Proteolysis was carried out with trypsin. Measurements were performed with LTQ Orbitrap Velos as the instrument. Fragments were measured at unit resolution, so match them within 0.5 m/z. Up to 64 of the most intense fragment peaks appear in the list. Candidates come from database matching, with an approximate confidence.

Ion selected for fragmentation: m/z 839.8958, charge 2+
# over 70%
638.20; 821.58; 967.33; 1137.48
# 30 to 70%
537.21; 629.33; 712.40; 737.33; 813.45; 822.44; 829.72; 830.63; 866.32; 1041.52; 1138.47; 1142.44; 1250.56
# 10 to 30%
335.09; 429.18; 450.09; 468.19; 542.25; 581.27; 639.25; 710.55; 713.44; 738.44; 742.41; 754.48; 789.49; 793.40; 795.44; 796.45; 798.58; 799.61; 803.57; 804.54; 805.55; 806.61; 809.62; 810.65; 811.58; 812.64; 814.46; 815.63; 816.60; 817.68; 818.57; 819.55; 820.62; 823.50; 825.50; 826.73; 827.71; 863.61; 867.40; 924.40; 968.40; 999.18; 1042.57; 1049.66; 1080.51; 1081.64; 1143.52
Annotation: 1137.48 y10; 967.33 y8; 638.20 y5; 537.21 y4; 866.32 y7; 1041.52 b10; 712.40 b7; 1138.47 y10 isotope; 813.45 b8; 737.33 y6; 1142.44 b11; 1250.56 y11; 968.40 y8 isotope; 581.27 b6-H2O; 795.44 b8-H2O; 542.25 b5; 1080.51 y9; 924.40 b9-H2O; 335.09 y2; 738.44 y6 isotope; 796.45 b8-H2O isotope; 450.09 y3; 429.18 b4; 1143.52 b11 isotope; 639.25 y5 isotope; 754.48 y14++; 713.44 b7 isotope; 867.40 y7 isotope; 1081.64 y9 isotope; 1042.57 b10 isotope; 814.46 b8 isotope
Sequence: [Acetyl]-ESGLLGLTEVTSDC[Carbamidomethyl]R (85%)
Molecular formula: C68H115N19O28S
Monoisotopic mass: 1677.7880 Da
Precursor error: -6.5 ppm
Backbone bonds with an ion: 11 of 14
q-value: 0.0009
Precursor neutral mass: 1677.777 Da
Order taken from the database: S2-L4, C14-R15